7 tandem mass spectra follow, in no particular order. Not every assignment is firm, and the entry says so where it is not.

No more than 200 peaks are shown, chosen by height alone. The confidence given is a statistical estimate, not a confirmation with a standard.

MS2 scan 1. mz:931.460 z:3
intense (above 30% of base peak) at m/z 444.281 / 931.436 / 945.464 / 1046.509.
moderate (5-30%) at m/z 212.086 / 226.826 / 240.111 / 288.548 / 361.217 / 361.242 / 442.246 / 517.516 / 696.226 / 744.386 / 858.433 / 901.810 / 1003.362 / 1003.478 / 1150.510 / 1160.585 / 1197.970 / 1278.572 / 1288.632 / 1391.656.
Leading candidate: DDPTGLQM[Oxidation]LYQLLELTSNGNEPSIK (strong, 90%)
Modified residues: oxidation on M8
Bond coverage: 9 of 24
Peaks accounted for:
| m/z | ion |
|---|---|
| 444.28 | y4 |
| 744.39 | y7 |
| 858.43 | y8 |
| 945.46 | y9 |
| 1046.51 | y10 |
| 1150.51 | b10 |
| 1278.57 | b11 |
| 1288.63 | y12 |
| 1391.66 | b12 |

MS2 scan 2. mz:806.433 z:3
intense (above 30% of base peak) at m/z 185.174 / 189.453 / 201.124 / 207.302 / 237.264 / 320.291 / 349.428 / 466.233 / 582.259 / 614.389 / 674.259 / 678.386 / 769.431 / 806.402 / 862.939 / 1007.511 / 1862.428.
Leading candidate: SLLEVNLIDATELDNVLVTAM[Oxidation]K (weak, 60%)
Peaks accounted for:
| m/z | ion |
|---|---|
| 201.12 | b2 |
| 466.23 | y4 |
| 614.39 | y6-CH4SO |
| 678.39 | y6 |
| 769.43 | b7 |

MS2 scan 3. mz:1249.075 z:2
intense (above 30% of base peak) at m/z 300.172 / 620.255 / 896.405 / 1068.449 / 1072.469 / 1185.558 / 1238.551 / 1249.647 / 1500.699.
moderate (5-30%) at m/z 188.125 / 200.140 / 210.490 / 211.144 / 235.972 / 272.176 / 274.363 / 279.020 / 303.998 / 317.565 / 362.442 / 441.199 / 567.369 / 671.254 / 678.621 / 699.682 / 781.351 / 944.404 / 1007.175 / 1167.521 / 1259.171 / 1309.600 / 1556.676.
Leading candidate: WLLETEGLDMAAVGDYLGEGDDK (strong, 90%)
Modified residues: none
Bond coverage: 7 of 22
Peaks accounted for:
| m/z | ion |
|---|---|
| 272.18 | a2 |
| 300.17 | b2 |
| 620.26 | y6 |
| 896.41 | y8 |
| 1068.45 | y10 |
| 1167.52 | y11 |
| 1238.55 | y12 |
| 1309.60 | y13 |

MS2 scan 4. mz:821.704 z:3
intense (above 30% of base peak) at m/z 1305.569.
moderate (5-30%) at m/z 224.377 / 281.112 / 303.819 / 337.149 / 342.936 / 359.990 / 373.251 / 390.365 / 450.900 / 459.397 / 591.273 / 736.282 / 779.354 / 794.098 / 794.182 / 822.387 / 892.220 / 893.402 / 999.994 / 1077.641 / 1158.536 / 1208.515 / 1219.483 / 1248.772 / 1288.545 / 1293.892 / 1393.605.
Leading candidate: ENKPNLNSSSSPSNNNSTQDNSK (weak, 60%)
Peaks accounted for:
| m/z | ion |
|---|---|
| 591.27 | y5 |
| 779.35 | y7 |
| 893.40 | y8 |
| 1158.54 | b11 |
| 1208.52 | y11 |
| 1288.55 | y12-NH3 |
| 1305.57 | y12 |

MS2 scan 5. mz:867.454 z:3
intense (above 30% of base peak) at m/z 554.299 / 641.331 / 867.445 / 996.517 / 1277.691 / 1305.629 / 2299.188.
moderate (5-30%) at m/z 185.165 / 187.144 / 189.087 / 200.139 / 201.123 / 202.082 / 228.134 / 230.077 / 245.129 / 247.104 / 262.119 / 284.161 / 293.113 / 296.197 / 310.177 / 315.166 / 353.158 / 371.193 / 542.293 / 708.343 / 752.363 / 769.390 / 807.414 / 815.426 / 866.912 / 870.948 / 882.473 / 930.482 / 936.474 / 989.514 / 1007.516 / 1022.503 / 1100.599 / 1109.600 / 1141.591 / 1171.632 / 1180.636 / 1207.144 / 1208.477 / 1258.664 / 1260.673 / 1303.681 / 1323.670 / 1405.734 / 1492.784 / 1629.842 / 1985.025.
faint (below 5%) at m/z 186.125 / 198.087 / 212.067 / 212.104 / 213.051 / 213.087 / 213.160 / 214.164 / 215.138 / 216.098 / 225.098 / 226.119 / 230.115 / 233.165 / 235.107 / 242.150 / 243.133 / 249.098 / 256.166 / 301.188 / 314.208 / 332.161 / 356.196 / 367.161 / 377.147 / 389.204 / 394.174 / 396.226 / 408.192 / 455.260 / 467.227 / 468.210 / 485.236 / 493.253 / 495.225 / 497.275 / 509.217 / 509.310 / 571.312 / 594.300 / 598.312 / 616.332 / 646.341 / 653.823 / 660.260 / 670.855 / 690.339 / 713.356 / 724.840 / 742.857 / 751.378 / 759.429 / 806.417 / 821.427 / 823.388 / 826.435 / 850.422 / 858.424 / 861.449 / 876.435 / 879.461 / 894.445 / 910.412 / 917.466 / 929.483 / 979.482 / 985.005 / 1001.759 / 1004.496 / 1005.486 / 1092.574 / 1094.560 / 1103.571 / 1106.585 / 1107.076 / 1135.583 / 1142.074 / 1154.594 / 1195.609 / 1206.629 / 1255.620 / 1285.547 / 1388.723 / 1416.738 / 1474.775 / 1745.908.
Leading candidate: STISNLNIQHSQPAINLQSPFYK (very strong, 99%)
Modified residues: none
Bond coverage: 17 of 22
Peaks accounted for:
| m/z | ion |
|---|---|
| 187.14 | internal-TI-CO |
| 189.09 | b2 |
| 198.09 | internal-SQ-H2O |
| 200.14 | internal-NL-CO |
| 201.12 | internal-IS |
| 202.08 | internal-SN |
| 215.14 | internal-TI |
| 216.10 | internal-SQ |
| 225.10 | internal-HS |
| 226.12 | internal-QP |
| 228.13 | internal-NL |
| 242.15 | internal-IQ |
| 245.13 | internal-PF |
| 284.16 | b3-H2O |
| 310.18 | y2 |
| 315.17 | internal-ISN |
| 332.16 | internal-SPF |
| 353.16 | internal-QHS |
| 356.20 | internal-NIQ |
| 371.19 | b4-H2O |
| 389.20 | b4 |
| 396.23 | internal-PAIN |
| 408.19 | internal-PFY |
| 455.26 | internal-NLNI |
| 485.24 | b5-H2O |
| 493.25 | internal-NIQH |
| 495.23 | internal-SPFY |
| 509.31 | internal-PAINL |
| 554.30 | y4 |
| 598.31 | b11^2 |
| 616.33 | b6 |
| 641.33 | y5 |
| 653.82 | b12-NH3^2 |
| 751.38 | y6-H2O |
| 752.36 | y6-NH3 |
| 769.39 | y6 |
| 806.42 | y14-H2O^2 |
| 815.43 | y14^2 |
| 826.44 | b8-NH3 |
| 861.45 | parent-H2O^3 |
| 870.95 | y15-NH3^2 |
| 879.46 | y15^2 |
| 882.47 | y7 |
| 979.48 | y8-NH3 |
| 996.52 | y8 |
| 1092.57 | y9-NH3 |
| 1106.59 | y19^2 |
| 1109.60 | y9 |
| 1141.59 | y20-NH3^2 |
| 1180.64 | y10 |
| 1195.61 | b11 |
| 1206.63 | y21^2 |
| 1260.67 | y11-NH3 |
| 1277.69 | y11 |
| 1323.67 | b12 |
| 1388.72 | y12-NH3 |
| 1474.78 | y13-H2O |
| 1492.78 | y13 |
| 1629.84 | y14 |
| 1985.03 | y17 |
| 2299.19 | y20 |

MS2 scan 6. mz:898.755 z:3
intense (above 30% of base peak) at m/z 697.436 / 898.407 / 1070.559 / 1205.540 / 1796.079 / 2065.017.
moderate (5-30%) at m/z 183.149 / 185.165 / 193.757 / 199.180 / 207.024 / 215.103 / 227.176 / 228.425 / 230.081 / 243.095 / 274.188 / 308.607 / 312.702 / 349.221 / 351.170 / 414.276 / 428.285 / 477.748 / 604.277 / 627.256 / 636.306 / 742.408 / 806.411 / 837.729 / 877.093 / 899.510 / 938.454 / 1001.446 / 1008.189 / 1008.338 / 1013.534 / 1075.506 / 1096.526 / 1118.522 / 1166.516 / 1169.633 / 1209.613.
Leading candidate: VDENGDPIWQHQSLGPDGLGEVGM[Oxidation]K (strong, 90%)
Modified residues: oxidation on M24
Bond coverage: 6 of 24
Peaks accounted for:
| m/z | ion |
|---|---|
| 215.10 | b2 |
| 351.17 | y3 |
| 636.31 | y6 |
| 742.41 | y8-CH4SO |
| 806.41 | y8 |
| 1075.51 | y11 |
| 2065.02 | y19 |

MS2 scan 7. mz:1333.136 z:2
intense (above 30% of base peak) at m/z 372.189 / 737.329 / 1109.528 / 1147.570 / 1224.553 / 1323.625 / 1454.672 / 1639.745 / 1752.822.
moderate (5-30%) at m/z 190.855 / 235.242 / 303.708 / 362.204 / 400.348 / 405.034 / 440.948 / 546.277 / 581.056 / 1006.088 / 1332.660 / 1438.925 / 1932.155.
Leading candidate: GESNAINQVIGQMVDATSISMEQSR (strong, 90%)
Modified residues: none
Bond coverage: 7 of 24
Peaks accounted for:
| m/z | ion |
|---|---|
| 737.33 | y6 |
| 1109.53 | y10 |
| 1224.55 | y11 |
| 1323.63 | y12 |
| 1454.67 | y13 |
| 1639.75 | y15 |
| 1752.82 | y16 |

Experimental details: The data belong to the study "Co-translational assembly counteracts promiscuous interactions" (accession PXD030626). The biological source of the sample is Saccharomyces cerevisiae. The proteins had been digested by trypsin. Spectra from Orbitrap Fusion Lumos. The software merged each recognised isotope cluster into one peak at charge 1.